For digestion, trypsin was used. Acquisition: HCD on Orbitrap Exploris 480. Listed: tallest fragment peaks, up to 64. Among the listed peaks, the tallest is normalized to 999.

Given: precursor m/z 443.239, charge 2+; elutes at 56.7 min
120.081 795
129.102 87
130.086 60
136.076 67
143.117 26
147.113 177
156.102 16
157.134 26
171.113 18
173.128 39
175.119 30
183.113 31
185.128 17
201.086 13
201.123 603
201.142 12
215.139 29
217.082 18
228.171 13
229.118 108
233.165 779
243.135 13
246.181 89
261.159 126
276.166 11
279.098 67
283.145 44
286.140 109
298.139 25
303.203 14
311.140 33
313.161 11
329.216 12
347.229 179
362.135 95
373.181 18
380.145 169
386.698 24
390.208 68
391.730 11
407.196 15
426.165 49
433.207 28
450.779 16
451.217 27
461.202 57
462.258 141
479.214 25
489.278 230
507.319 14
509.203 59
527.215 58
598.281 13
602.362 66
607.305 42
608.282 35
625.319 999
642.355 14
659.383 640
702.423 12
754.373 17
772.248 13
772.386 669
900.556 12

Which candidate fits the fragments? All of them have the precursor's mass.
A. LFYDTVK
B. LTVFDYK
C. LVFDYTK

Selected: A, LFYDTVK.

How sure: 99%
Peak identities:
m/z 147.11: y1
m/z 246.18: y2
m/z 347.23: y3
m/z 462.26: y4
m/z 625.32: y5
m/z 313.16: y5 2+
m/z 772.39: y6
m/z 386.70: y6 2+
m/z 261.16: b2
m/z 129.10: y1-H2O
m/z 130.09: y1-NH3
m/z 228.17: y2-H2O
m/z 329.22: y3-H2O
m/z 607.31: y5-H2O
m/z 754.37: y6-H2O
m/z 233.17: a2
m/z 173.13: internal TV-CO
m/z 183.11: internal TV-H2O
m/z 201.12: internal TV
m/z 217.08: internal DT
m/z 279.10: internal YD
m/z 283.15: internal FY-CO
m/z 311.14: internal FY
m/z 362.14: internal YDT-H2O
m/z 380.15: internal YDT
m/z 426.17: internal FYD
m/z 479.21: internal YDTV
m/z 527.22: internal FYDT
m/z 120.08: F immonium
m/z 136.08: Y immonium